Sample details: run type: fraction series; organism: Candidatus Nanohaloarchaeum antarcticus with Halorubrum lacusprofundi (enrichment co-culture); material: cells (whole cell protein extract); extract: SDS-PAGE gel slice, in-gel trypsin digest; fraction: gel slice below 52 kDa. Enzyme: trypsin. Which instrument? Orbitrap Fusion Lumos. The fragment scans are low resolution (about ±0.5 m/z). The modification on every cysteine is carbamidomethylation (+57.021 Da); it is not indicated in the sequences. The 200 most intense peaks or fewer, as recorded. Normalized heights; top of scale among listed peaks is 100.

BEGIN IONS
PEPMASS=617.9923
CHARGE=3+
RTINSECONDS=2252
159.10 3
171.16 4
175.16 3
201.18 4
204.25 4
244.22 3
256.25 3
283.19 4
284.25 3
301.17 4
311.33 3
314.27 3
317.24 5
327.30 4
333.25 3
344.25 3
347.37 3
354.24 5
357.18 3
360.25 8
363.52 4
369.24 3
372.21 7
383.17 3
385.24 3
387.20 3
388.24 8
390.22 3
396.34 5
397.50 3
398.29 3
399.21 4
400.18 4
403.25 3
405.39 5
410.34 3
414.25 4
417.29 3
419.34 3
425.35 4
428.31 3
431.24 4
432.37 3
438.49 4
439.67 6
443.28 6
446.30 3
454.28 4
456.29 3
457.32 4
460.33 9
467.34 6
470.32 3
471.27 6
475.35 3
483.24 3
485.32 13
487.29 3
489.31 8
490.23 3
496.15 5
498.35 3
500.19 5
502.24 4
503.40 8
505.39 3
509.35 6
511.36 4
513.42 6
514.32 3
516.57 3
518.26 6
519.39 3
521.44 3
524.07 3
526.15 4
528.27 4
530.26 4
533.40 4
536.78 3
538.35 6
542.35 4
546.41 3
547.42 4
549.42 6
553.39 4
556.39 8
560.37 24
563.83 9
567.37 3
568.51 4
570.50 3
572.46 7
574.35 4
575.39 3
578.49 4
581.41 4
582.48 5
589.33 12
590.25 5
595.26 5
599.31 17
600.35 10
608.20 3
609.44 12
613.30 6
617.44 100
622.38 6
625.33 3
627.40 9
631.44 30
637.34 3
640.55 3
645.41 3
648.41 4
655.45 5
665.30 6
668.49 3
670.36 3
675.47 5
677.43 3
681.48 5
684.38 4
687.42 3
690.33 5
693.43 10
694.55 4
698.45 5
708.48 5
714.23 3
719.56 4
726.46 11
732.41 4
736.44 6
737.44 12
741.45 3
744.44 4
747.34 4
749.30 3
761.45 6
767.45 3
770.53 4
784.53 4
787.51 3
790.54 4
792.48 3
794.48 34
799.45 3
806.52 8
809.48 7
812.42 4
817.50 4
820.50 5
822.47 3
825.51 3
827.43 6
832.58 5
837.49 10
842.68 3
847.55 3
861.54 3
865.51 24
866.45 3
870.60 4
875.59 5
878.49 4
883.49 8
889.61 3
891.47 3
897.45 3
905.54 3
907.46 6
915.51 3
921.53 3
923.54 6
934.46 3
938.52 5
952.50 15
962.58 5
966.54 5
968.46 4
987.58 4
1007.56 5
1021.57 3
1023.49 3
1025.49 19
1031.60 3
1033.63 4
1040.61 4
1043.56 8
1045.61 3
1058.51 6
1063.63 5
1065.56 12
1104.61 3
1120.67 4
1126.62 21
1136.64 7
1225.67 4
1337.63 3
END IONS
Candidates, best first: {"AGATAIAAVTCAYAATALGK": "confident"}
Elemental formula: C80H134N22O26S
Monoisotopic mass: 1850.9560 Da
Precursor error: -0.5 ppm
Intensity explained: 27%
Bonds covered: 15 of 19
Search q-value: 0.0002
Precursor neutral mass: 1850.955 Da
Residues whose order the peaks leave open: A1-T4, G19-K20
What each peak is:
204.25,y2
283.19,b4-18
301.17,b4
317.24,y3
354.24,b5-18
372.21,b5
388.24,y4
414.25,b10^2+
467.34,b6-18
485.32,b6
489.31,y5
490.23,y5 isotope
513.42,y10^2+
538.35,b7-18
556.39,b7
560.37,y6
563.83,y11^2+
609.44,b8-18
627.40,b8
631.44,y7
684.38,y14^2+
708.48,b9-18
726.46,b9
794.48,y8
847.55,y9-18
865.51,y9
866.45,y9 isotope
987.58,b11
1025.49,y10
1058.51,b12
1126.62,y11
1225.67,y12